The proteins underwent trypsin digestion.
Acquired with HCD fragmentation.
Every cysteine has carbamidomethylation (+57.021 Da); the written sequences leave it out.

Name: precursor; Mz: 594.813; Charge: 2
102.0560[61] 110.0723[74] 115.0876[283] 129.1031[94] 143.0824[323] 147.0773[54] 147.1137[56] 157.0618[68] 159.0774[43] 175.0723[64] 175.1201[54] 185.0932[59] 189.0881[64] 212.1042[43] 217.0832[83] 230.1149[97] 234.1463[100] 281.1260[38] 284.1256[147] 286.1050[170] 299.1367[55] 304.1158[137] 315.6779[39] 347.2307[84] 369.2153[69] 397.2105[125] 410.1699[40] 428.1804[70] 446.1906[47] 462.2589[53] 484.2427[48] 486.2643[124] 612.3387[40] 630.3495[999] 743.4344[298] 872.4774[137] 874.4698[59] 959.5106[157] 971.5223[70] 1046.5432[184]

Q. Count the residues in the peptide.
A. Peptide length = 12 residues.

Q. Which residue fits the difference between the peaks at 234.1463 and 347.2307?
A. gap=113.0844; residue=leucine or isoleucine (L/I); residue mass=113.0841

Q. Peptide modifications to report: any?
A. Modifications to report: none.

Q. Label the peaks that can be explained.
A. 102.0560 is immonium E, 115.0876 is a2+, 129.1031 is y1-H2O+, 143.0824 is b2+, 147.0773 is int. SS-CO, 147.1137 is y1+, 157.0618 is int. SS-H2O, 159.0774 is int. AS, 175.0723 is int. SS, 189.0881 is int. SE-CO, 212.1042 is b3-H2O+, 217.0832 is int. SE, 230.1149 is b3+, 234.1463 is y2+, 284.1256 is int. PAD, 286.1050 is int. SSE-H2O, 299.1367 is b4-H2O+, 304.1158 is int. SSE, 315.6779 is y6++, 347.2307 is y3+, 397.2105 is int. LPAD, 428.1804 is b5-H2O+, 446.1906 is b5+, 462.2589 is y4+, 484.2427 is int. PADIS, 612.3387 is y6-H2O+, 630.3495 is y6+, 743.4344 is y7+, 872.4774 is y8+, 959.5106 is y9+, 1046.5432 is y10+

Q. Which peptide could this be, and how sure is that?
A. AASSELPADISK (0.99)

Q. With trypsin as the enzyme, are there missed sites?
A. It has none.

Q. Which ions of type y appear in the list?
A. y1, y2, y3, y4, y6, y7, y8, y9 and y10.